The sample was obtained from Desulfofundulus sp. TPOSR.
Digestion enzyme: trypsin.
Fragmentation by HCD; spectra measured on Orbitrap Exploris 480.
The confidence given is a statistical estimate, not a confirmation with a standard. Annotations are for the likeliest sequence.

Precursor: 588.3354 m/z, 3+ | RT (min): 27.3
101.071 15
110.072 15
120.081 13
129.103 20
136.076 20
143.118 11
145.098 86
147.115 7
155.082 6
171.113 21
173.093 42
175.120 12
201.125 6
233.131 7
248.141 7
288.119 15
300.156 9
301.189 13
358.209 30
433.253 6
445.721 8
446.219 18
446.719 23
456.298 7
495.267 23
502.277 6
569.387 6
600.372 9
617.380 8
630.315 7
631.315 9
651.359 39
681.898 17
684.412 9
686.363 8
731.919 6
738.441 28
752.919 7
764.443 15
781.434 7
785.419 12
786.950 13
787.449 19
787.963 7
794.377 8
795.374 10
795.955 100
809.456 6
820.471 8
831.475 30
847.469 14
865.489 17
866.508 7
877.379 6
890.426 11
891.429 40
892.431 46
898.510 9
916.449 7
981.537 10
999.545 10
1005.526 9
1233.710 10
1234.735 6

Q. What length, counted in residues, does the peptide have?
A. Residues: 17.

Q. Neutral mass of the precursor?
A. In daltons, 1761.984, from (m/z − 1.00728) × 3.

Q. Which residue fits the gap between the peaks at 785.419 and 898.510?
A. They sit 113.091 apart, and that matches leucine or isoleucine (L/I) (residue mass 113.084).

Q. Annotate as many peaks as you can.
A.
imm(H) 110.072
y1-H2O 129.103
internal IG-CO 143.118
a2 145.098
y1 147.115
b2-H2O 155.082
internal IG 171.113
b2 173.093
y5++ 248.141
b3 288.119
internal ADI 300.156
y3 301.189
y4 358.209
y9++ 433.253
y5 495.267
y12++ 617.380
y7 651.359
y13++ 681.898
y14++ 738.441
y8 764.443
b7 785.419
y15-H2O++ 786.950
y15-NH3++ 787.449
y15++ 795.955
y16++ 831.475
y9 865.489
b8 898.510
b9-H2O 981.537
b9 999.545

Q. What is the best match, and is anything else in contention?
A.
1. TADIERVLTIGVHGPGK (99%)

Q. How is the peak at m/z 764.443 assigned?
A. m/z 764.443 represents y8, namely the last 8 residues (IGVHGPGK), charge 1+.